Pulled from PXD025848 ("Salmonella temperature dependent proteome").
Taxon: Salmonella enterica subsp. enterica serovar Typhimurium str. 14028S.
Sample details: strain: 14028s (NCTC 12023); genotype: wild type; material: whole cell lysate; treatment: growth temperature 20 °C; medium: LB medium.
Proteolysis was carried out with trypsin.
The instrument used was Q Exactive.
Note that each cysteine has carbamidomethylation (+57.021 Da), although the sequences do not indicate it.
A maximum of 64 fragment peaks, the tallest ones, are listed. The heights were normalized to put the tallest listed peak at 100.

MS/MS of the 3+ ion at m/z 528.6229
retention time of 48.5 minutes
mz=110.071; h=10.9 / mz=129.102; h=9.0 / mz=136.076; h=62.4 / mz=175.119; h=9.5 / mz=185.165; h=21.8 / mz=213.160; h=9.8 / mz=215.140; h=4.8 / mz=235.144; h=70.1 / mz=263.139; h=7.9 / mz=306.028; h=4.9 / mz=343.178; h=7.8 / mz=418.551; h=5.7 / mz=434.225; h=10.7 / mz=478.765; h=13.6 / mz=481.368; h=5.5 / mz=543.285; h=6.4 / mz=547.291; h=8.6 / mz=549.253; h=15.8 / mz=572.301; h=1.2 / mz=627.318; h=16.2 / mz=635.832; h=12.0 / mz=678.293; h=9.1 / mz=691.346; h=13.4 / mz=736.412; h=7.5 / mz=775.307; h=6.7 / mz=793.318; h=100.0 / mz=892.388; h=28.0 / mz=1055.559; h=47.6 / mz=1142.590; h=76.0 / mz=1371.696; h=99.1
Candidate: VLTQGEGAIPARTDR, 99%
Modified residues: none
Elemental formula: C66H114N22O23
Monoisotopic mass: 1582.8427 Da
Error: +2.6 ppm
Matched intensity: 39%
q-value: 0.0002
Peaks accounted for: y1 175.119, a2 185.165, b2 213.160, y9^2+ 478.765, y10^2+ 543.285, y4 547.291, y12-17^2+ 627.318, y12^2+ 635.832, y11 1142.590, y13 1371.696